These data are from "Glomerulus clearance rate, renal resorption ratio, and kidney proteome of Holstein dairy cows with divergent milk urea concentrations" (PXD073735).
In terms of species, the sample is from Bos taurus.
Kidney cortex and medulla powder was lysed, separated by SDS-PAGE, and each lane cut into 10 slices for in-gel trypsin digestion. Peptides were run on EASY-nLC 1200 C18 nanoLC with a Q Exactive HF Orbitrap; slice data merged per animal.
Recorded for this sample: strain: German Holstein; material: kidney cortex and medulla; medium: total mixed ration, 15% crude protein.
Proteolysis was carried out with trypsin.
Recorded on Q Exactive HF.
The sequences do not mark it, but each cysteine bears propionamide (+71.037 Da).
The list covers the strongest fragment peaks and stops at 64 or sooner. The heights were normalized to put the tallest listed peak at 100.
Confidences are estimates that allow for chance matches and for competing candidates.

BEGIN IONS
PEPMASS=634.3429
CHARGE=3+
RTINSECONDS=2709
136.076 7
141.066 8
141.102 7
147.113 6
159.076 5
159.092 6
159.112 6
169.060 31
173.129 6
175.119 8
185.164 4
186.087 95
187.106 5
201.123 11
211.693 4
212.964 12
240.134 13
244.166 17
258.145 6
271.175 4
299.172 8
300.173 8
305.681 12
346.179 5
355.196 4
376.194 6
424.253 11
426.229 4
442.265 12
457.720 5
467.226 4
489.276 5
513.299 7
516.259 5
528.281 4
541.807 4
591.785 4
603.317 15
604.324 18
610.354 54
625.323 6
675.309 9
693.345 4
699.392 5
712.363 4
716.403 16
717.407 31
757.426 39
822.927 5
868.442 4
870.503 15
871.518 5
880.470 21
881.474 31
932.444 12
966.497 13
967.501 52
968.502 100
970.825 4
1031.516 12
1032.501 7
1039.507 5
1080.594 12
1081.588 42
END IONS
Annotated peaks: 147.113 (y1); 244.166 (y2); 442.265 (y4); 513.299 (y5); 610.354 (y6); 305.681 (y6 2+); 757.426 (y7); 870.503 (y8); 699.392 (y13 2+); 159.076 (b2); 258.145 (b3); 932.444 (b9); 1031.516 (b10); 516.259 (b10 2+); 424.253 (y4-H2O); 1080.594 (y10-NH3); 141.066 (b2-H2O); 240.134 (b3-H2O); 457.720 (b9-H2O 2+); 346.179 (int VVM[+15.9949])
Best hit: GTVVM[+15.9949]KDGQVIFPAPTPK
Assignment confidence: very high
Theoretical neutral mass: 1900.0128 Da
Precursor mass error: -3.1 ppm
Protein: NAD(P) transhydrogenase, mitochondrial (NNT, P11024)
Position in protein: 425-442
Protein's organism: Bos taurus
Measured neutral mass: 1900.007 Da
Residues the ladder does not order: G1-T2, V4-M5, K6-Q9, P15-T16
Apparently also in the isolation window: GQISYINLNSR, 2+, precursor 632.84. Ions: 175.119 (y1); 186.087 (b2); 299.172 (b3); 376.194 (y3); 489.276 (y4); 603.317 (y5); 716.403 (y6); 966.497 (y8)